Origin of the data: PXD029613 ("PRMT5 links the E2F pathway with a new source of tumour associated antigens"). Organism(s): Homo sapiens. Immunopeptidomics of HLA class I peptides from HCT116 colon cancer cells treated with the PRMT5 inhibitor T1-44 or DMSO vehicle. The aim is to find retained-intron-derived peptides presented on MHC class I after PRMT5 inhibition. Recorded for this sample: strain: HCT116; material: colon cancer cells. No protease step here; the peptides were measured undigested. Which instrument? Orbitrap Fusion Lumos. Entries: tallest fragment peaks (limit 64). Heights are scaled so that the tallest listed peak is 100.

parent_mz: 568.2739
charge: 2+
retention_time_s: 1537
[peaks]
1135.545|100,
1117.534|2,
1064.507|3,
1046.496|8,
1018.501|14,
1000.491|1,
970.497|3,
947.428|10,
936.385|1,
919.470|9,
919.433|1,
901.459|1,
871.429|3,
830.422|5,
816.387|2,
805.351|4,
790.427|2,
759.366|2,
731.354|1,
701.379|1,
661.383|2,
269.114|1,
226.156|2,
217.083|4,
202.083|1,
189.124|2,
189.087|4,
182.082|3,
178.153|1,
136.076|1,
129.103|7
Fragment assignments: 189.124 y2 +VA, 661.383 y6, 790.427 y7 +E, 919.470 y8 +E, 217.083 b2 +SE, 759.366 b6, 816.387 b7 +G, 947.428 b8 +M, 1046.496 b9 +V, 901.459 y8-H2O, 189.087 a2, 919.433 a8, 1018.501 a9, 1135.545 p
Best hit: SEEERKGMVA
Confidence in the match: 0.99
Mods: none
Molecular formula: C45H78N14O18S
Calculated monoisotopic mass: 1134.5339 Da
Precursor error: -0.6 ppm
Intensity explained: 80%
Backbone bonds with an ion: 7 of 9
Source protein: Ribosyldihydronicotinamide dehydrogenase [quinone] (NQO2, P16083)
Precursor neutral mass: 1134.533 Da